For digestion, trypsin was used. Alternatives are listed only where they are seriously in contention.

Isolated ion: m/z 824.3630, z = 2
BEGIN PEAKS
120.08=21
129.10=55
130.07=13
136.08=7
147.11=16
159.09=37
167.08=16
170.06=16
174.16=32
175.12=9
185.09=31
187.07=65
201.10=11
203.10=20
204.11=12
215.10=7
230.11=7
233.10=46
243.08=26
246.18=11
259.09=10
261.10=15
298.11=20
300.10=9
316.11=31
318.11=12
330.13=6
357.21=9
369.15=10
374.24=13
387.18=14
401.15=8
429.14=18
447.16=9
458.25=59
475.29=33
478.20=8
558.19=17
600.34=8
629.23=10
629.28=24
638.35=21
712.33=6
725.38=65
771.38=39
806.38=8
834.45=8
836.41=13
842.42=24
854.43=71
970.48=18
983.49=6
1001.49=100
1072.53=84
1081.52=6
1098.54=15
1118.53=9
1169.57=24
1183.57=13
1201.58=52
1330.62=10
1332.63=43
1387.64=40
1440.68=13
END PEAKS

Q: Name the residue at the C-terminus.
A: The residue is lysine (K).

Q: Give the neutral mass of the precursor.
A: Mass (neutral) 1646.711 Da, computed as (m/z − 1.00728) × 2.

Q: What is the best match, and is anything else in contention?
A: EMGEEAFESYTQVK
Estimated confidence: very high, 99%
Next best: none found

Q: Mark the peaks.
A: 246.18: y2; 374.24: y3; 475.29: y4; 638.35: y5; 725.38: y6; 854.43: y7; 1001.49: y8; 1072.53: y9; 1201.58: y10; 1330.62: y11; 1387.64: y12; 318.11: b3; 447.16: b4; 357.21: y3-NH3; 836.41: y7-H2O; 983.49: y8-H2O; 1183.57: y10-H2O; 243.08: b2-H2O; 300.10: b3-H2O; 429.14: b4-H2O; 558.19: b5-H2O; 629.23: b6-H2O; 233.10: a2; 187.07: int GE; 230.11: int TQ; 259.09: int EE; 316.11: int GEE; 330.13: int EEA; 120.08: imm. F; 136.08: imm. Y

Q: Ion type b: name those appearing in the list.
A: b3 and b4.

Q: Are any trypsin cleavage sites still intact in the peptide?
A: Zero missed sites.